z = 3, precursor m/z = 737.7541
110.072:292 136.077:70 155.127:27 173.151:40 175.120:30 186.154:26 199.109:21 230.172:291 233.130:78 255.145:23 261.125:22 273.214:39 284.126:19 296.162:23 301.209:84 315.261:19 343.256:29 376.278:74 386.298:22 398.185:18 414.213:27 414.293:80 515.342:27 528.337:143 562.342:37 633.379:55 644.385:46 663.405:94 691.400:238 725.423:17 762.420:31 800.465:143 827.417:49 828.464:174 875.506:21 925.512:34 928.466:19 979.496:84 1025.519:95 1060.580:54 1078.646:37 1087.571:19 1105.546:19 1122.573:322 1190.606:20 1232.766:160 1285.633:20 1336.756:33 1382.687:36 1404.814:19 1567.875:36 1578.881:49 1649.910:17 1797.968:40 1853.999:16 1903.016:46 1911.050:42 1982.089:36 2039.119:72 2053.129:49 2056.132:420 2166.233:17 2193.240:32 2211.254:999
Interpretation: [+229.1629]-ALTEYGDK[+229.1629]LEAGEK[+229.1629] (99%)
Mods: a TMT 6/10/11-plex tag on the N-terminus, a TMT 6/10/11-plex tag on K8 and a TMT 6/10/11-plex tag on K14
Formula: C90[13C]12H166N19[15N]3O31
Error: +0.1 ppm
Backbone bonds with an ion: 11 of 13
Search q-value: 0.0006
Protein match: Chaperone protein DnaK (dnaK, Q0K757)
Position in protein: 550-563
Observed mass: 2210.240 Da
Assignments: 2211.254 parent+, 230.172 whole tag, 1232.766 y7+, 301.209 b1+, 979.496 b7+, 414.293 b2+, 376.278 y1+, 136.077 immonium Y, 633.379 y4+, 1578.881 b10+, 644.385 b4+, 1911.050 y13+, 1797.968 y12+, 273.214 a1+, 562.342 y3+, 1567.875 y10+, 1336.756 b8+, 762.420 y5+, 515.342 b3+, 386.298 a2+, 875.506 y6+, 1404.814 y9+, 725.423 b9++, 1649.910 b11+

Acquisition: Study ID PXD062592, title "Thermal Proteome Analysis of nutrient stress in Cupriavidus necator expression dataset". The sample was prepared from Cupriavidus necator H16. Recorded for this sample: strain: H16; material: cells. Proteins were subjected to digestion with trypsin. Note that the instrument was Q Exactive. Where isotope peaks gave a fragment's charge, it was converted to its singly charged m/z.